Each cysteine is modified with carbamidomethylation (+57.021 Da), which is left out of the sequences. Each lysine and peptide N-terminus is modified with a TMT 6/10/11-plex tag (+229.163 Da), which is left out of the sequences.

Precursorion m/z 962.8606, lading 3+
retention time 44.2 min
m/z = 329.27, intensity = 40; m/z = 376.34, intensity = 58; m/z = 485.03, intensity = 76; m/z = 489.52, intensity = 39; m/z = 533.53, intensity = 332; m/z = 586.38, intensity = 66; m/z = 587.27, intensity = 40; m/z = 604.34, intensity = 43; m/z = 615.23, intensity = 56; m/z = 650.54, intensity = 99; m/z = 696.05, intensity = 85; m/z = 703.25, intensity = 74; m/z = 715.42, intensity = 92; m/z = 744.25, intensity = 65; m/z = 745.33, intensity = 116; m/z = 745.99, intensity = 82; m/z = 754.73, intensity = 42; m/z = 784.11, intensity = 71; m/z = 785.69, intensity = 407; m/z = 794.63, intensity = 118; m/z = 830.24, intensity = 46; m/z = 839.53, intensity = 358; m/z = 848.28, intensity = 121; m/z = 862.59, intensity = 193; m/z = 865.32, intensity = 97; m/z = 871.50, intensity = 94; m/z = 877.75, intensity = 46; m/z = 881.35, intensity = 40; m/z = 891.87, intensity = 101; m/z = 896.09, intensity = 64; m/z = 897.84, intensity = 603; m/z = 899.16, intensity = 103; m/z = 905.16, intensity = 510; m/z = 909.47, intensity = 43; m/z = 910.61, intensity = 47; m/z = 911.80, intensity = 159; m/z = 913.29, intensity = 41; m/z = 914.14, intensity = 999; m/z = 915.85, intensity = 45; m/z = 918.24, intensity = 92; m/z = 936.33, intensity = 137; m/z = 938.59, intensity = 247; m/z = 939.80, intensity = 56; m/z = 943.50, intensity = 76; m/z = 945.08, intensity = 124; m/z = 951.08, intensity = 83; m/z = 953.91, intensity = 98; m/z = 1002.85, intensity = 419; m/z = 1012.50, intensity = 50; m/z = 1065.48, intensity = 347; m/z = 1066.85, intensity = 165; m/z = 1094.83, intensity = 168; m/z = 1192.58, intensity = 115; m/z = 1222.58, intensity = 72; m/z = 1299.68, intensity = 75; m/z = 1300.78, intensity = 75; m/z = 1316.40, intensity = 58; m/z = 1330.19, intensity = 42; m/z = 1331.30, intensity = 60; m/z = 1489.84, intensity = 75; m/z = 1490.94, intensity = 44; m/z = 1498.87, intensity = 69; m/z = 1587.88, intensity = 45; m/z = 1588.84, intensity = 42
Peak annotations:
376.34 y1 +K
489.52 y2 +I
586.38 y3 +P
871.50 y6 +PST
1065.48 y8 +PP
533.53 y8^2
1299.68 y10 +PH
650.54 y10^2
784.11 y13^2 +PAV
848.28 y14^2 +Q
905.16 y15^2 +D
953.91 y16^2 +P
1002.85 y17^2 +P
1192.58 b6
1587.88 b10
794.63 b10^2
911.80 b12^2 +PH
945.08 y16-18^2
865.32 b3-18
1222.58 b7-98
696.05 b9-98^2
1489.84 b10-98
862.59 b12-98^2
951.08 b13-18^2
745.33 b10-98^2 or b9^2
785.69 b10-18^2 or b3-98
1300.78 y10 iso1
1490.94 b10-98 iso1
1588.84 b10 iso1
Sequence: EKS(ph)PPDQPAVPHPPPSTPIK
Reliability: almost certain, 99%
Lower-ranked matches: -
Mass error: -2.1 ppm; Bonds covered: 11 of 19; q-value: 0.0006; Species: Homo sapiens; Precursor neutral mass: 2885.560 Da

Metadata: The sample under study is from Homo sapiens. Recorded for this sample: strain: HEK293T; material: cells; extract: phosphopeptide enrichment (Fe-NTA); fraction: 6. The digestion used trypsin. Spectra were acquired by CID fragmentation; the instrument was Orbitrap Fusion Lumos. Fragment m/z values are accurate only to about 0.5.